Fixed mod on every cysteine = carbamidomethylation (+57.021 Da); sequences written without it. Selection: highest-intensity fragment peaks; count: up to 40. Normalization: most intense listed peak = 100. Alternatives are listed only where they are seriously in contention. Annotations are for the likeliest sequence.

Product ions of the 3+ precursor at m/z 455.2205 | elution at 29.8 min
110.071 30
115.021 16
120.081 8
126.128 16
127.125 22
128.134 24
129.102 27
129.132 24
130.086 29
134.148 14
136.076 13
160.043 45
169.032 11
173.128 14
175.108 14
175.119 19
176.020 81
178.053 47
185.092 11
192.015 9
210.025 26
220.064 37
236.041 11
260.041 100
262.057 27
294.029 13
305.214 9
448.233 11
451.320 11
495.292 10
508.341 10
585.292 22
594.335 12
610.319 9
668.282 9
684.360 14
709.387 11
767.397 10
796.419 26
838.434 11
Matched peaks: {"immonium H": 110.07, "a2": 175.11, "y1": 175.12, "b2-H2O": 185.09, "y3": 448.23, "y4": 585.29, "y5": 684.36, "y6-CH4SO": 767.40, "y7-CH4SO": 838.43}
Potential peptides:
1) TTTSAAM[Oxidation]VHCLR (90%)
Elemental formula: C54H94N18O19S2 | Monoisotopic mass: 1362.6384 Da | Backbone bonds with an ion: 4 of 11 | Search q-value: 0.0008 | From protein: Liver carboxylesterase 1 (Ces1, Q8VCC2) | Location: 275-286 | Taxon: Mus musculus

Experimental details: The study covers Acyrthosiphon pisum and Mus musculus. The sample: material: tissue membrane protein fraction (pooled TMT mix of six tissues); tmt channels: kidney, heart, brain, liver, brown adipose tissue, white adipose tissue (2 replicates each), tissue mixture; extract: SDC-ACE enriched de-palmitoylated peptides; method: TMTpro labelling, high pH RP fractionation, Orbitrap Exploris 480, HCD; fraction: high pH fraction 03. The enzyme used for digestion was trypsin. Which fragmentation method? HCD.